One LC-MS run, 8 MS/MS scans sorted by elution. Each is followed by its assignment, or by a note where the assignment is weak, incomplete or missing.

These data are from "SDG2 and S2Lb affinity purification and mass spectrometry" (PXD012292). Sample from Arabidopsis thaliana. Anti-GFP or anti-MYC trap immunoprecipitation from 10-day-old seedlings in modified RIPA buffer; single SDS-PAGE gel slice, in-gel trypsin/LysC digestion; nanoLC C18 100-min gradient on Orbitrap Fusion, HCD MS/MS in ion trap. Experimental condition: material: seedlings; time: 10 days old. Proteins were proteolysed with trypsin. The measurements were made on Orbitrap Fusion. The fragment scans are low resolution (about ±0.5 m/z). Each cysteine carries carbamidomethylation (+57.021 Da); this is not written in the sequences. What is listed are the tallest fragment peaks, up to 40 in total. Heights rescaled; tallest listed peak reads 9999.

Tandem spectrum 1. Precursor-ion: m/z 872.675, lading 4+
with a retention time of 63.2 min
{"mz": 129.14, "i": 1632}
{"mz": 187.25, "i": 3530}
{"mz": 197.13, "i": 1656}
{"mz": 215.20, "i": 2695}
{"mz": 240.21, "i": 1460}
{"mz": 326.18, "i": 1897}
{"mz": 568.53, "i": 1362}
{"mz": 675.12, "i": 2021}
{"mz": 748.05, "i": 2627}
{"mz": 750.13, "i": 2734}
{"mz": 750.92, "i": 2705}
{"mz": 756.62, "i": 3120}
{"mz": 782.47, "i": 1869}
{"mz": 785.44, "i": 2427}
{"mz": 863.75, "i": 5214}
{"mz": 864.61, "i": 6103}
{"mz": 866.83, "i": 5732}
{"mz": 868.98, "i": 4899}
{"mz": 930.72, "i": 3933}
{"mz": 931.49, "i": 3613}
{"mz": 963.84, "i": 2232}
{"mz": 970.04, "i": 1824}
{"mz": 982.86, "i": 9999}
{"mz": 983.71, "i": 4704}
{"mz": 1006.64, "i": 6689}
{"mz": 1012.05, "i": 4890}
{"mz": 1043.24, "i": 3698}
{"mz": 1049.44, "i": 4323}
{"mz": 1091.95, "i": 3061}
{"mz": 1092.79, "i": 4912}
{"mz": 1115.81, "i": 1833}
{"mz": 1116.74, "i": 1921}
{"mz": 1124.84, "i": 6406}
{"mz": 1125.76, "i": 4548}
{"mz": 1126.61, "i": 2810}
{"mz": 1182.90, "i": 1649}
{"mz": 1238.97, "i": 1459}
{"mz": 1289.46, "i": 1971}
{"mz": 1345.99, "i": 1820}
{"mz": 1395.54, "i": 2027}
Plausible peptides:
1. ITEQAGVVLTLDPKPIEGDW[+15.9949]NGAGCHTNYSTK - 20%
2. ITEQAGVVLTLDPKPIEGDWNGAGCH[+15.9949]TNYSTK - 10%
Interpreted peaks (top candidate):
756.62 → y13 2+
1012.05 → y18 2+
675.12 → y18 3+
1124.84 → y20 2+
750.13 → y20 3+
1238.97 → y22 2+
1289.46 → y23 2+
1345.99 → y24 2+
1395.54 → y25 2+
930.72 → y25 3+
982.86 → y27 3+
1006.64 → y28 3+
1091.95 → y30 3+
215.20 → b2
129.14 → y1-H2O
197.13 → b2-H2O
326.18 → b3-H2O
187.25 → a2
963.84 → y17 2+ or y26 3+
1115.81 → y20-H2O 2+ or y20-NH3 2+

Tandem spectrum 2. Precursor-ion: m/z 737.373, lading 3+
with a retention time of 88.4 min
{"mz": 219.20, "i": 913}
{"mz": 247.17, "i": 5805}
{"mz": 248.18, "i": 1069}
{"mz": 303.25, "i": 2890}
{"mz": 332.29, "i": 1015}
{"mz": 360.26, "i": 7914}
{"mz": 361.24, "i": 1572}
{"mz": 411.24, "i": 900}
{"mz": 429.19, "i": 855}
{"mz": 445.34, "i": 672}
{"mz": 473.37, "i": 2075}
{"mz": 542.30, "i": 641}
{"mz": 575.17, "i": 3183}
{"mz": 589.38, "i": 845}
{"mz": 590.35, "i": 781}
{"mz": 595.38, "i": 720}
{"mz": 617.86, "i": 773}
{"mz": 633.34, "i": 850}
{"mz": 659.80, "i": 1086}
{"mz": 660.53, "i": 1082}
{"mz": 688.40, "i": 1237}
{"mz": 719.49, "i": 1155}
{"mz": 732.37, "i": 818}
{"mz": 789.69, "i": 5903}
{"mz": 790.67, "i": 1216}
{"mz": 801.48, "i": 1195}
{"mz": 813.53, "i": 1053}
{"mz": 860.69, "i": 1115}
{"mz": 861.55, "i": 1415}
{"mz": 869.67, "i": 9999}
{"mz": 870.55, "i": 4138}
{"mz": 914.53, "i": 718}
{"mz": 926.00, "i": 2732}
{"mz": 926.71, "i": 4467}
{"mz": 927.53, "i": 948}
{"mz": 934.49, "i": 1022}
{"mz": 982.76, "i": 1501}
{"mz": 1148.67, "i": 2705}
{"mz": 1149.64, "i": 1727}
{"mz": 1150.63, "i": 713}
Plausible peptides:
1. [+26.0157]-YGLLCGSDGLPHLIVNGDQR - 90%
Intensity explained: 70%
Interpreted peaks:
303.25 → y2
589.38 → y5
688.40 → y6
801.48 → y7
914.53 → y8
1148.67 → y10
575.17 → y10 2+
659.80 → y12 2+
789.69 → y15 2+
869.67 → y16 2+
926.00 → y17 2+
617.86 → y17 3+
982.76 → y18 2+
247.17 → b2
360.26 → b3
473.37 → b4
633.34 → b5
219.20 → a2
332.29 → a3
445.34 → a4
361.24 → b3 13C
1149.64 → y10 13C

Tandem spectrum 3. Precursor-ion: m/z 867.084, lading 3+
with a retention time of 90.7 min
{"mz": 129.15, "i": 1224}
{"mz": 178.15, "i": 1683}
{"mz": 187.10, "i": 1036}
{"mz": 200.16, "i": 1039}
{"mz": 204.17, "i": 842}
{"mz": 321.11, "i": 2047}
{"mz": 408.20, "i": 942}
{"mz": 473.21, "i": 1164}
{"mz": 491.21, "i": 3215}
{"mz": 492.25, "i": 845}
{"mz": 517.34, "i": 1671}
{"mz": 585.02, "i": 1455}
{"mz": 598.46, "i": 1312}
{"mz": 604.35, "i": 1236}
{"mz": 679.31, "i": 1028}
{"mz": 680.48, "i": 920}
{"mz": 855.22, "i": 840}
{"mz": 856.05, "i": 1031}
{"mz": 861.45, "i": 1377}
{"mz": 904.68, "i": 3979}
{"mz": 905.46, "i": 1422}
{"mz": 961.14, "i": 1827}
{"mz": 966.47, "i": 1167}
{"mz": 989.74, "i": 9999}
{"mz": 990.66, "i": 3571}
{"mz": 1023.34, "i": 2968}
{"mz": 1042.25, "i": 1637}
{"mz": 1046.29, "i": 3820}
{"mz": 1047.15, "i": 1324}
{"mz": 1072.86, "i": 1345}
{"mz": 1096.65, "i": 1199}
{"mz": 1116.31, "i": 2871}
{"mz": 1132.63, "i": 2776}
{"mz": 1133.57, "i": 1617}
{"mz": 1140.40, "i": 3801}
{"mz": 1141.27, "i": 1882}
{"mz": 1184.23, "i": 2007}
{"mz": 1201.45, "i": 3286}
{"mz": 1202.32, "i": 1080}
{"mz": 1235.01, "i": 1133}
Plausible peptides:
1. [+42.0106]-YDSTLGIFDADVKPSGDSALSVDGK - 35%
Interpreted peaks:
204.17 → y2
1132.63 → y12
904.68 → y18 2+
961.14 → y19 2+
989.74 → y20 2+
1046.29 → y21 2+
1096.65 → y22 2+
1140.40 → y23 2+
321.11 → b2
408.20 → b3
679.31 → b6
855.22 → b16 2+
129.15 → y1-H2O
187.10 → y2-NH3
491.21 → b4-H2O
604.35 → b5-H2O
178.15 → a1
861.45 → precursor-H2O 3+
492.25 → b4-H2O 13C
1133.57 → y12 13C

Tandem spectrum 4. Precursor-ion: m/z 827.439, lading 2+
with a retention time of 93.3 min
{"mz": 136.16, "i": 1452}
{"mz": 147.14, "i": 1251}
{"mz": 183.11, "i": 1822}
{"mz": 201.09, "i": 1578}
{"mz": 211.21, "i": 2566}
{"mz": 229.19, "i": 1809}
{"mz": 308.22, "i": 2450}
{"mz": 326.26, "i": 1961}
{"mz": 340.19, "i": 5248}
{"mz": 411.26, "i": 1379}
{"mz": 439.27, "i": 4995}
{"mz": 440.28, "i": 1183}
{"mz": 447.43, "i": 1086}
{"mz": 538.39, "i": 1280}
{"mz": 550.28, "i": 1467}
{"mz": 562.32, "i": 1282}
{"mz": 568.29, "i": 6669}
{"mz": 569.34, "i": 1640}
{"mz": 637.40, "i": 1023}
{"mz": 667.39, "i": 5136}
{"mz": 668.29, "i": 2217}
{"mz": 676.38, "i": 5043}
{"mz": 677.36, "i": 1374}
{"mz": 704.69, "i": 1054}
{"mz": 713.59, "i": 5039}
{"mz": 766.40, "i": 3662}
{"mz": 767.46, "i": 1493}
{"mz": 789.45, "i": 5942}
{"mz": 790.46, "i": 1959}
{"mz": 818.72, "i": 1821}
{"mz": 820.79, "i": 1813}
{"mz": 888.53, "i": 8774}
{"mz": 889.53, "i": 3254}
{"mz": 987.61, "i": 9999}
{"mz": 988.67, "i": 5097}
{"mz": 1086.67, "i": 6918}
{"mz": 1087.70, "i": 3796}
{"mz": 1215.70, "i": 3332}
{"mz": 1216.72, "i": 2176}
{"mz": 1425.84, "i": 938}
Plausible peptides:
1. [+26.0157]-DSPLEVVVLNDSGGVK - 85%
Intensity explained: 90%
Interpreted peaks:
147.14 → y1
447.43 → y5
562.32 → y6
676.38 → y7
789.45 → y8
888.53 → y9
987.61 → y10
1086.67 → y11
1215.70 → y12
1425.84 → y14
713.59 → y14 2+
326.26 → b3
439.27 → b4
568.29 → b5
667.39 → b6
766.40 → b7
704.69 → y14-H2O 2+
211.21 → b2-H2O
308.22 → b3-H2O
550.28 → b5-H2O
201.09 → a2
411.26 → a4
229.19 → b2 or y2-NH3
818.72 → precursor-H2O 2+
440.28 → b4 13C
569.34 → b5 13C
668.29 → b6 13C
677.36 → y7 13C
767.46 → b7 13C
790.46 → y8 13C
889.53 → y9 13C
988.67 → y10 13C
1087.70 → y11 13C
1216.72 → y12 13C

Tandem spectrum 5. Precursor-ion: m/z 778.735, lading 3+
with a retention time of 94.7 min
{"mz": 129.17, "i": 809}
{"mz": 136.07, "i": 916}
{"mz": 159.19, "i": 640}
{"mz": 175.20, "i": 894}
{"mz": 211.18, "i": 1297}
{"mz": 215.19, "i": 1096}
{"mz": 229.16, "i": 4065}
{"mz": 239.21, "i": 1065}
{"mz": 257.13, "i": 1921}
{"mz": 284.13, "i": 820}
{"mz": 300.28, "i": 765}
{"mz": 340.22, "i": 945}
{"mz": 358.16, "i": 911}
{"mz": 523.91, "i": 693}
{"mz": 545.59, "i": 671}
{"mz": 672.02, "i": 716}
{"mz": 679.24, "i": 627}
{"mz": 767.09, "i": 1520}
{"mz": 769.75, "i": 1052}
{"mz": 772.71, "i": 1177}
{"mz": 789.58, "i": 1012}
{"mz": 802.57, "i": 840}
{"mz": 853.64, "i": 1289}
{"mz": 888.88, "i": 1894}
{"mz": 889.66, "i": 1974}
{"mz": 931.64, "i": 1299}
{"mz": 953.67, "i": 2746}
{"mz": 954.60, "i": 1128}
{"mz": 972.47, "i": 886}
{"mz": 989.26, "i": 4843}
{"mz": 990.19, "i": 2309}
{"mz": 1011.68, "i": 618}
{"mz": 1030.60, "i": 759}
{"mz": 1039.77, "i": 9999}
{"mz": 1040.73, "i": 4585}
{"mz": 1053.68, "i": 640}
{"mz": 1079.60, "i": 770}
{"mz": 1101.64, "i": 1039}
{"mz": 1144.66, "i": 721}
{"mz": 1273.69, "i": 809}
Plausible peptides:
1. [+42.0106]-TLTAEAESFLKEGIQEQLER - 85%
Intensity explained: 63%; Protein match: ATP synthase subunit alpha, chloroplastic (atpA, P56757)
Interpreted peaks:
175.20 → y1
802.57 → y6
972.47 → y8
1101.64 → y9
672.02 → y11 2+
853.64 → y14 2+
888.88 → y15 2+
953.67 → y16 2+
989.26 → y17 2+
1039.77 → y18 2+
257.13 → b2
129.17 → b2 2+
358.16 → b3
215.19 → b4 2+
767.09 → b14 2+
1030.60 → y18-H2O 2+
239.21 → b2-H2O
340.22 → b3-H2O
229.16 → a2
772.71 → precursor-H2O 3+

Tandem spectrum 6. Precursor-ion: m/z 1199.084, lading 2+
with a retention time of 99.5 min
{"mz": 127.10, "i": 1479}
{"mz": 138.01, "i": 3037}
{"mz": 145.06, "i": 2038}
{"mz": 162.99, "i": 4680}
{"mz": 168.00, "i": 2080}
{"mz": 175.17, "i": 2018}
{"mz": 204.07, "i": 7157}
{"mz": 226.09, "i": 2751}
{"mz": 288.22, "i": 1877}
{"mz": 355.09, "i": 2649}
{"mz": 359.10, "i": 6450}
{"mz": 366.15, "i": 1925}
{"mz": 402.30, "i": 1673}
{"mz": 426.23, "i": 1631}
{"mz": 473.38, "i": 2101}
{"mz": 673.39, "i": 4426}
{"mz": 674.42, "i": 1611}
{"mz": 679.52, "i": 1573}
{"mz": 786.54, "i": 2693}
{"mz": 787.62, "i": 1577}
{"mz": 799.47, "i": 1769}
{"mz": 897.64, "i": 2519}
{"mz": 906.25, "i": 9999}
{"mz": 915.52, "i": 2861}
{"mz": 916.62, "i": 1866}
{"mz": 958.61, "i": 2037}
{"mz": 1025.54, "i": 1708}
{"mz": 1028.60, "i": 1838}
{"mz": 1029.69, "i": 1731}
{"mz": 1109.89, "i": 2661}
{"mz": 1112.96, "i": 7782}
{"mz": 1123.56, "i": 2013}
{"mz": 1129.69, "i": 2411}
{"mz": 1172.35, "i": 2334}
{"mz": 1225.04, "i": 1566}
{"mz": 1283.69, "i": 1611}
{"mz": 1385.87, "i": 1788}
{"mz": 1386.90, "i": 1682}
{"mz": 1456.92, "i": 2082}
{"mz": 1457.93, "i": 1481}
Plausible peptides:
1. [+42.0106]-NSDIDPQEAQQTLEIAEANLR - 80%
Interpreted peaks:
175.17 → y1
288.22 → y2
402.30 → y3
473.38 → y4
673.39 → y6
786.54 → y7
915.52 → y8
1028.60 → y9
1129.69 → y10
1385.87 → y12
1456.92 → y13
906.25 → y16 2+
359.10 → b3
226.09 → b2-H2O
1123.56 → b10-NH3
674.42 → y6 13C
787.62 → y7 13C
916.62 → y8 13C
1386.90 → y12 13C
1457.93 → y13 13C

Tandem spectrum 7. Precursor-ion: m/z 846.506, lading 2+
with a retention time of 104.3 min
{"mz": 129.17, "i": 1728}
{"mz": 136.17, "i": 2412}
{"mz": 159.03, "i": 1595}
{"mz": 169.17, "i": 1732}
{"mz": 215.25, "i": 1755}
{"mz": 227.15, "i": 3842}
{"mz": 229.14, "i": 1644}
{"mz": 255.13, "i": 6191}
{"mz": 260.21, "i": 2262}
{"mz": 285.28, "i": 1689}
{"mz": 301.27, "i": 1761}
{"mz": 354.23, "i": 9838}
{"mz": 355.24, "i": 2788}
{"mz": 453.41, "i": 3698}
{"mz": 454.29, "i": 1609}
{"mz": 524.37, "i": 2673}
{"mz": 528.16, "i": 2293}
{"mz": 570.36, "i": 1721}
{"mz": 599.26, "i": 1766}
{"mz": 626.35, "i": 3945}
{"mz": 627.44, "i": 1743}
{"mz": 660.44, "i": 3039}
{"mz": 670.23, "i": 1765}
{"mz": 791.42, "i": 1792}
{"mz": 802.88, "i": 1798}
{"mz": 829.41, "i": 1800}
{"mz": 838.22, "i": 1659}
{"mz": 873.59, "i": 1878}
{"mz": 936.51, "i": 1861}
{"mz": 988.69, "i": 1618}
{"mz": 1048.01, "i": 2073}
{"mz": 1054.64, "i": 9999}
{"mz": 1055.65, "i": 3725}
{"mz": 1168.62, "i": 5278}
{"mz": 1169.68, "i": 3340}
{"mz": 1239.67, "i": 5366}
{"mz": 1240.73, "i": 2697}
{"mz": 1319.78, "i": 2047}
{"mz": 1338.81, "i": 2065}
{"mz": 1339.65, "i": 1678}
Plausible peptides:
1. [+42.0106]-VLVVANPANTNALILK - 40%
Interpreted peaks:
260.21 → y2
1054.64 → y10
528.16 → y10 2+
1168.62 → y11
1239.67 → y12
1338.81 → y13
670.23 → y13 2+
255.13 → b2
354.23 → b3
453.41 → b4
524.37 → b5
1319.78 → b13
129.17 → y1-H2O
227.15 → a2
1055.65 → y10 13C
1169.68 → y11 13C
1240.73 → y12 13C
1339.65 → y13 13C

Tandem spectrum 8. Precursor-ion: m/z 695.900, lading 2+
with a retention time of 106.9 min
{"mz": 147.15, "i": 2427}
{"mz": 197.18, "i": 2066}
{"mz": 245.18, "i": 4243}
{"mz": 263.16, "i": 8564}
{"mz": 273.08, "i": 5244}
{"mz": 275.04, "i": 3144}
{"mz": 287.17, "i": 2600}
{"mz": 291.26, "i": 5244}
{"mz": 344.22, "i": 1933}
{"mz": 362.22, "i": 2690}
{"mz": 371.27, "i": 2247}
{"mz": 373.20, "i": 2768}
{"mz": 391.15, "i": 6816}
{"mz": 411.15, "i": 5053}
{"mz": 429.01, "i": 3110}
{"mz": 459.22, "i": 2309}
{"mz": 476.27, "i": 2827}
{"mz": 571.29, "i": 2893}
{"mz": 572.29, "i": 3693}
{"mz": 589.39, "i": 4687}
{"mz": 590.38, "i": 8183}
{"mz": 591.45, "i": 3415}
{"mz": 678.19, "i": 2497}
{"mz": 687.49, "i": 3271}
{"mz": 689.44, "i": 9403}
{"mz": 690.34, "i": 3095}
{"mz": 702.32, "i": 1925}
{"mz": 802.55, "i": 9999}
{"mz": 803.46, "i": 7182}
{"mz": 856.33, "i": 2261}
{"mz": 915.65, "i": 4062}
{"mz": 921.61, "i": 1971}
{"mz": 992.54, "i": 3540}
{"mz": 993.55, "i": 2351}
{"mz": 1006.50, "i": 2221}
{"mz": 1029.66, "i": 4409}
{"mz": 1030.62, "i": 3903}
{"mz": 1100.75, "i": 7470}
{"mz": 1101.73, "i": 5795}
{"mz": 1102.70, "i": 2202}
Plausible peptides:
1. [+42.0106]-TFANLLVSSGVLK - 85%
Intensity explained: 61%
Interpreted peaks:
147.15 → y1
590.38 → y6
689.44 → y7
802.55 → y8
915.65 → y9
1029.66 → y10
1100.75 → y11
291.26 → b2
362.22 → b3
476.27 → b4
589.39 → b5
702.32 → b6
273.08 → b2-H2O
344.22 → b3-H2O
459.22 → b4-NH3
571.29 → b5-H2O
572.29 → b5-NH3
263.16 → a2
591.45 → y6 13C
690.34 → y7 13C
1101.73 → y11 13C